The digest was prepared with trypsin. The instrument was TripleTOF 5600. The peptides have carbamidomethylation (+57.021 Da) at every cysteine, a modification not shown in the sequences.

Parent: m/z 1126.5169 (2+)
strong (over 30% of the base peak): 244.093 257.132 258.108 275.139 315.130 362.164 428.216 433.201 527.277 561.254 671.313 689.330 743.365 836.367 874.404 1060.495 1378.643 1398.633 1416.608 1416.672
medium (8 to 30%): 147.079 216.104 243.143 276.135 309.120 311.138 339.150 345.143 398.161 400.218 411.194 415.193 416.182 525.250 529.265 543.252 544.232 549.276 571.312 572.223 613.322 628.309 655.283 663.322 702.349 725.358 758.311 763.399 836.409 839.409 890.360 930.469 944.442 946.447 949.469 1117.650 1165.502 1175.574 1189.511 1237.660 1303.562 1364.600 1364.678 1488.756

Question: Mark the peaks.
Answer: 147.079 -> y1; 244.093 -> b2; 258.108 -> y2-NH3; 275.139 -> y2; 276.135 -> internal FQ; 315.130 -> b3; 345.143 -> y3-NH3; 362.164 -> y3; 400.218 -> a4; 411.194 -> b4-NH3; 415.193 -> y4-H2O; 416.182 -> y4-NH3; 428.216 -> b4; 433.201 -> y4; 527.277 -> b5; 543.252 -> y5-H2O; 544.232 -> y5-NH3; 561.254 -> y5; 671.313 -> y6-H2O; 689.330 -> y6; 725.358 -> b7-H2O; 743.365 -> b7; 874.404 -> b8; 949.469 -> y8; 1060.495 -> b9; 1189.511 -> b10; 1303.562 -> b11; 1378.643 -> y11; 1398.633 -> b12-H2O; 1416.672 -> b12

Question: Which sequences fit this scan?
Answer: DQALVTDMWENLFQQASQQ - 0.99

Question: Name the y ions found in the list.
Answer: y1, y2, y3, y4, y5, y6, y8 and y11.

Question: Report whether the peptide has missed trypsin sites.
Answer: No.